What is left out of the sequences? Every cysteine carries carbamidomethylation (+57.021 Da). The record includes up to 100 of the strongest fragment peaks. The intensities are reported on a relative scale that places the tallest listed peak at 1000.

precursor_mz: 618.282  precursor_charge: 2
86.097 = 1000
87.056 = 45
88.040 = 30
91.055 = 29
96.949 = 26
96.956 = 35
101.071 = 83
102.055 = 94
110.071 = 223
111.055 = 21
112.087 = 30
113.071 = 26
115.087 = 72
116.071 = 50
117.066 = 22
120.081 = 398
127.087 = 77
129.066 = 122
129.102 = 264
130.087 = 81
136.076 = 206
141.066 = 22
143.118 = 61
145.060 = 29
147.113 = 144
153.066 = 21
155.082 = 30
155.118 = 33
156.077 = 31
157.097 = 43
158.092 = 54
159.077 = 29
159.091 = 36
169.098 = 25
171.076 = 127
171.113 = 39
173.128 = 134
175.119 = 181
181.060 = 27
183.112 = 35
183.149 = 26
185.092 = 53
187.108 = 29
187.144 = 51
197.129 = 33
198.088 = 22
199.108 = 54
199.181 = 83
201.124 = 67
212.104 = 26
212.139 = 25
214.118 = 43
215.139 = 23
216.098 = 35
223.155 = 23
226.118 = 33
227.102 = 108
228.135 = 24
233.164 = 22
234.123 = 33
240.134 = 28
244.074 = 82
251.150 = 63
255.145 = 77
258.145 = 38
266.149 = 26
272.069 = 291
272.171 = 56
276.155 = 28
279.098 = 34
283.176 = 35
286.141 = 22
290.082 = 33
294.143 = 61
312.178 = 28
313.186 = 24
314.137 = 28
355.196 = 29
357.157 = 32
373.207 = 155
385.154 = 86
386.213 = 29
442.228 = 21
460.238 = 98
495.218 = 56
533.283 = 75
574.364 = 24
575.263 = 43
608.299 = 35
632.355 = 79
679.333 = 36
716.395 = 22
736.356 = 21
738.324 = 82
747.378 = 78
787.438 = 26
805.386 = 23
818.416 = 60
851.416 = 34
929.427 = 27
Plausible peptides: {"(-17.03)-QCLIYDSPEK": 0.99}
Formula: C54H82N12O19S; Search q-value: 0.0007; Neutral mass: 1234.549 Da
Fragment annotation: imm L/I (86.097) | imm D (88.040) | imm Q (101.071) | imm E (102.055) | y1-H2O (129.102) | y1-NH3 (130.087) | imm Y (136.076) | y1 (147.113) | a2 (244.074) | y2-H2O (258.145) | b2 (272.069) | y2 (276.155) | y3-H2O (355.196) | a3 (357.157) | y3 (373.207) | b3 (385.154) | y4-H2O (442.228) | y4 (460.238) | y5 (575.263) | y6 (738.324) | y7 (851.416)

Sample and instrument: Proteins were digested with trypsin. For these spectra the fragmentation method was HCD.